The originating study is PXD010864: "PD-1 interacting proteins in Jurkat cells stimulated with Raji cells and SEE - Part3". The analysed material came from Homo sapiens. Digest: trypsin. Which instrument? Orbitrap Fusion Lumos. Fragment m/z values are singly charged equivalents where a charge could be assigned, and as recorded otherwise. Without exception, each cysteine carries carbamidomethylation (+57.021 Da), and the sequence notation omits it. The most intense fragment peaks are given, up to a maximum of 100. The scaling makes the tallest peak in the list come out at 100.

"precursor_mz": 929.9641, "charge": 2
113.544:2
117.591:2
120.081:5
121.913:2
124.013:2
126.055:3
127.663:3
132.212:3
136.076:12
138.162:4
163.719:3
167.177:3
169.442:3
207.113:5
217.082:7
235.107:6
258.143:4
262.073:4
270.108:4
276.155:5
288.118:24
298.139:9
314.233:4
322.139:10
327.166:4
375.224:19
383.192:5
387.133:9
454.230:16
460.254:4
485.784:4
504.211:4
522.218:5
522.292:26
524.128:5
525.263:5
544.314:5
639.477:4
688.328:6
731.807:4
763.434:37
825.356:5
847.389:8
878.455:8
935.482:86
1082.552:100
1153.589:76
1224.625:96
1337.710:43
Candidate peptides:
1) AYSEALAAFGN[+0.9840]GALFVEK, probability 0.99
PTMs: deamidation on N11; Molecular formula: C86H127N19O27; Monoisotopic mass: 1857.9149 Da; Error: -0.7 ppm; Bond coverage: 12 of 17; Organism: Homo sapiens; Order taken from the database: A1-Y2, E4-A5, G12-L14, E17-K18
Ion assignments:
| m/z | ion |
|---|---|
| 120.081 | Imm-F |
| 136.076 | Imm-Y |
| 207.113 | a2 |
| 217.082 | int. SE |
| 235.107 | b2 |
| 258.143 | y2-H2O |
| 270.108 | int. SEA-H2O |
| 276.155 | y2 |
| 288.118 | int. SEA |
| 322.139 | b3 |
| 375.224 | y3 |
| 504.211 | b5-H2O |
| 522.218 | b5 |
| 522.292 | y4 |
| 688.328 | b7-H2O |
| 763.434 | y7 |
| 878.455 | y8 |
| 935.482 | y9 |
| 1082.552 | y10 |
| 1153.589 | y11 |
| 1224.625 | y12 |
| 1337.710 | y13 |